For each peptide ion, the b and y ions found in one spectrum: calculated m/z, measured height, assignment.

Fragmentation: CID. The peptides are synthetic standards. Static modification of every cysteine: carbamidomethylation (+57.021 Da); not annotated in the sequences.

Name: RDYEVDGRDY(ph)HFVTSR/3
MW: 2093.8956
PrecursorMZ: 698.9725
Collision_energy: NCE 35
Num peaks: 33
262.151 2 y2
272.135 4 b2
363.199 6 y3
373.701 1 y6 2+
418.183 1 b7 2+
462.267 5 y4
495.216 3 y7 2+
496.233 6 b8 2+
552.729 2 y8 2+
553.747 13 b9 2+
564.241 8 b4
609.336 5 y5
630.780 2 y9 2+
659.290 100 y10 2+
663.310 15 b5
675.262 7 b10 2+
716.804 4 y11 2+
743.791 3 b11 2+
746.394 4 y6
766.338 7 y12 2+
778.337 85 b6
817.325 7 b12 2+
830.859 2 y13 2+
835.358 2 b7
866.859 7 b13 2+
912.391 12 y14 2+
917.383 2 b14 2+
960.899 3 b15 2+
969.905 3 y15 2+
989.424 9 y7
991.459 1 b8
1104.451 3 y8
1106.486 1 b9

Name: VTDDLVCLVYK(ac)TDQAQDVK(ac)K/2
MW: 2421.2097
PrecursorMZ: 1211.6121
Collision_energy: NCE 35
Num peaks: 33
416.287 3 y3
431.177 1 b4
531.314 9 y4
544.261 3 b5
643.330 5 b6
659.372 6 y5
730.409 10 y6
803.360 2 b7
846.911 1 b14 2+
858.468 7 y7
882.430 1 b15 2+
916.444 16 b8
939.985 1 y15 2+
973.495 28 y8
996.527 1 y16 2+
1015.513 27 b9
1074.543 53 y9
1111.554 1 y18 2+
1138.559 2 b19 2+
1162.078 2 y19 2+
1178.576 60 b10
1244.648 39 y10
1348.682 21 b11
1407.711 100 y11
1449.729 8 b12
1506.780 22 y12
1564.756 6 b13
1619.864 10 y13
1692.815 6 b14
1763.852 8 b15
1779.895 24 y14
1878.963 3 y15
1891.911 8 b16

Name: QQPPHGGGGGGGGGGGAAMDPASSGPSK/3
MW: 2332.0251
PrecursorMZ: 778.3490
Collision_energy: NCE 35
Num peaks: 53
257.124 5 b2
331.198 4 y3
354.177 2 b3
365.690 5 y8 2+
388.219 8 y4
423.204 4 y9 2+
475.251 9 y5
488.724 4 y10 2+
524.242 7 y11 2+
551.245 11 b14 2+
559.761 5 y12 2+
562.283 11 y6
579.755 8 b15 2+
588.289 6 b5
608.266 10 b16 2+
616.782 3 y14 2+
633.320 4 y7
643.785 39 b17 2+
645.310 10 b6
679.303 46 b18 2+
702.332 3 b7
730.373 100 y8
744.823 36 b19 2+
759.353 8 b8
787.847 1 y20 2+
802.337 28 b20 2+
816.375 3 b9
844.868 2 y22 2+
845.400 85 y9
850.863 3 b21 2+
873.396 11 b10
886.382 5 b22 2+
929.898 4 b23 2+
930.418 3 b11
941.908 2 y24 2+
973.414 3 b24 2+
976.440 85 y10
987.439 2 b12
990.435 3 y25 2+
1001.925 3 b25 2+
1038.961 99 y26 2+
1044.461 3 b13
1047.478 72 y11
1050.451 3 b26 2+
1093.967 2 b27 2+
1101.482 5 b14
1102.990 3 y27 2+
1118.515 10 y12
1158.504 5 b15
1175.536 7 y13
1232.558 6 y14
1286.562 1 b17
1289.579 3 y15

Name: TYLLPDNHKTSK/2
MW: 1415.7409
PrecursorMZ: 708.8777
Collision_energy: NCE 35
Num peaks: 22
234.145 1 y2
265.118 21 b2
335.193 3 y3
378.202 35 b3
463.287 12 y4
491.286 9 b4
520.280 10 y9 2+
576.822 14 y10 2+
588.339 2 b5
592.309 2 b10 2+
600.346 2 y5
635.825 4 b11 2+
658.354 2 y11 2+
714.389 5 y6
829.416 2 y7
926.469 100 y8
954.468 2 b8
1039.553 12 y9
1082.563 5 b9
1152.637 6 y10
1183.611 2 b10
1270.643 2 b11

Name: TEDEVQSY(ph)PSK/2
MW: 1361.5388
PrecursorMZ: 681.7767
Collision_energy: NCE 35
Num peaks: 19
231.098 19 b2
234.145 3 y2
331.198 50 y3
346.124 16 b3
444.697 1 y7 2+
475.167 22 b4
509.218 2 y8 2+
566.732 9 y9 2+
574.227 61 y4
631.253 5 y10 2+
661.259 72 y5
702.294 13 b6
789.318 29 y6
888.386 50 y7
1017.429 20 y8
1032.356 34 b8
1129.409 1 b9
1132.456 100 y9
1216.441 4 b10

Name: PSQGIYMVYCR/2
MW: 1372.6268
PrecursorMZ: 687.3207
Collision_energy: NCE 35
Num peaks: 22
313.151 10 b3
335.150 7 y2
370.172 9 b4
446.196 3 y6 2+
483.256 20 b5
498.213 36 y3
502.738 3 y7 2+
531.249 2 y8 2+
595.278 11 y9 2+
597.281 25 y4
638.794 5 y10 2+
646.320 12 b6
728.322 39 y5
777.360 7 b7
876.428 10 b8
891.385 100 y6
1004.469 11 y7
1039.492 3 b9
1061.491 37 y8
1189.549 10 y9
1199.522 2 b10
1276.581 7 y10

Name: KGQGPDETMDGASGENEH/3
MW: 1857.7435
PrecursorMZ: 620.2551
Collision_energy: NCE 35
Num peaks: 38
285.119 1 y2
314.182 3 b3
336.633 13 y6 2+
371.204 2 b4
372.151 7 y7 2+
399.162 10 y3
400.662 4 y8 2+
407.190 5 b8 2+
458.176 38 y9 2+
472.711 8 b9 2+
523.696 18 y10 2+
528.205 7 y4
530.224 16 b10 2+
558.735 16 b11 2+
574.220 10 y11 2+
583.283 4 b6
585.226 100 y5
594.253 62 b12 2+
637.770 22 b13 2+
638.741 7 y12 2+
666.280 3 b14 2+
672.258 98 y6
712.326 12 b7
730.802 3 b15 2+
743.295 24 y7
744.781 10 y14 2+
773.292 13 y15 2+
800.317 12 y8
813.374 27 b8
837.321 1 y16 2+
852.344 3 b17 2+
865.832 1 y17 2+
915.344 57 y9
944.414 37 b9
1046.384 4 y10
1059.441 6 b10
1116.463 5 b11
1187.500 2 b12

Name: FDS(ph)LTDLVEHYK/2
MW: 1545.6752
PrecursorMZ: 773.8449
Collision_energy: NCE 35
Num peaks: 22
263.103 14 b2
310.176 19 y2
430.101 17 b3
447.235 26 y3
543.185 2 b4
559.298 15 y9 2+
576.278 100 y4
619.260 5 b10 2+
642.797 60 y10 2+
644.233 11 b5
675.346 90 y5
700.311 46 y11 2+
700.792 38 b11 2+
759.260 47 b6
788.430 30 y6
903.457 43 y7
971.412 11 b8
1004.505 77 y8
1100.455 2 b9
1117.589 29 y9
1237.514 7 b10
1400.577 16 b11

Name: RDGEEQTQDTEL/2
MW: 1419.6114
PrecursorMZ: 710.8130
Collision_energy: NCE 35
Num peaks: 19
261.145 2 y2
272.135 1 b2
362.192 4 y3
458.199 8 b4
472.707 1 b8 2+
477.219 7 y4
530.221 3 b9 2+
580.744 12 b10 2+
587.242 15 b5
605.278 8 y5
645.266 100 b11 2+
715.301 2 b6
816.348 12 b7
834.384 4 y7
944.407 24 b8
963.427 2 y8
1059.434 14 b9
1160.481 20 b10
1289.524 1 b11

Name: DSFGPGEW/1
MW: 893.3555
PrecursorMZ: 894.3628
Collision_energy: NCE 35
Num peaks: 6
488.214 70 y4
545.235 66 y5
561.230 5 b6
690.273 100 b7
692.304 58 y6
779.336 5 y7

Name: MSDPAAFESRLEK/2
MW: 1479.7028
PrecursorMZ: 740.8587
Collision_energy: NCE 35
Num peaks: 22
334.107 2 b3
389.239 2 y3
490.264 2 y8 2+
502.197 2 b5
525.783 1 y9 2+
545.341 1 y4
573.234 4 b6
574.309 100 y10 2+
631.822 6 y11 2+
632.373 10 y5
667.806 3 b12 2+
675.338 4 y12 2+
720.302 3 b7
761.415 7 y6
849.345 3 b8
908.484 10 y7
979.521 6 y8
1050.558 2 y9
1092.478 2 b10
1147.611 5 y10
1205.562 2 b11
1334.604 5 b12

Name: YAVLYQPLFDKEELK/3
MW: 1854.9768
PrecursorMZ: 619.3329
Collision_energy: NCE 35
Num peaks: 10
235.108 10 b2
260.197 1 y2
334.176 6 b3
447.260 3 b4
559.808 2 y9 2+
610.324 3 b5
705.369 40 y11 2+
761.911 54 y12 2+
811.445 100 y13 2+
846.964 10 y14 2+